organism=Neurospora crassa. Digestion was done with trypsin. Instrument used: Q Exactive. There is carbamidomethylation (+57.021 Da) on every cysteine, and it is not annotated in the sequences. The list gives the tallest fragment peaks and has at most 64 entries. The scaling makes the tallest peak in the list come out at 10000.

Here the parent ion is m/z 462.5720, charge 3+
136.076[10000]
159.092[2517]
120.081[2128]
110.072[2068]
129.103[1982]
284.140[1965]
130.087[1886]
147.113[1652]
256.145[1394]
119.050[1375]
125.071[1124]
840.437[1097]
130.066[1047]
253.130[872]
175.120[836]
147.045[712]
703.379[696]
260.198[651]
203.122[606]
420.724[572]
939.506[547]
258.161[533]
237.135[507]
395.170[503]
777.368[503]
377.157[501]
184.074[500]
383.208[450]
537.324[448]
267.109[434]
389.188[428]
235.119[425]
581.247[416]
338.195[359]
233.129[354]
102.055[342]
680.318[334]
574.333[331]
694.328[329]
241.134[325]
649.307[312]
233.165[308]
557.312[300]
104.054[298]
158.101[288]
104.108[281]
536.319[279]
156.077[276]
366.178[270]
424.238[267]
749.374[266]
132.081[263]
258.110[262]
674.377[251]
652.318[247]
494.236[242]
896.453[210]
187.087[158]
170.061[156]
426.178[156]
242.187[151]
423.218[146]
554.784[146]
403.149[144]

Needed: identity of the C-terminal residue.
That is lysine (K).

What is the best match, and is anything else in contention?
YPWVHEQWLK
Confidence in the match: very high, 99%

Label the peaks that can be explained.
136.076 immonium Y, 159.092 immonium W, 110.072 immonium H, 129.103 y1-H2O, 284.140 internal-PW, 130.087 y1-NH3, 147.113 y1, 256.145 internal-PW-CO, 840.437 y6, 703.379 y5, 260.198 y2, 420.724 y6++, 939.506 y7, 237.135 internal-VH, 395.170 internal-HEQ, 777.368 internal-PWVHEQ, 377.157 internal-HEQ-H2O, 383.208 internal-PWV, 267.109 internal-HE, 581.247 internal-HEQW, 233.129 a2, 102.055 immonium E, 574.333 y4, 649.307 internal-PWVHE, 557.312 y4-NH3, 366.178 internal-VHE, 258.110 internal-EQ, 494.236 internal-VHEQ, 242.187 y2-H2O, 423.218 internal-WVH, 554.784 y8-NH3++

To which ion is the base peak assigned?
The ion immonium Y accounts for m/z 136.076: the immonium ion of tyrosine.

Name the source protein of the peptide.
Cytochrome c1, heme protein, mitochondrial (cyt-1, P07142), residues 83 to 92.

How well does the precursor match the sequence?
Theoretical m/z 462.5715; mass error +1.0 ppm.

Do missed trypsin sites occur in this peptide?
No.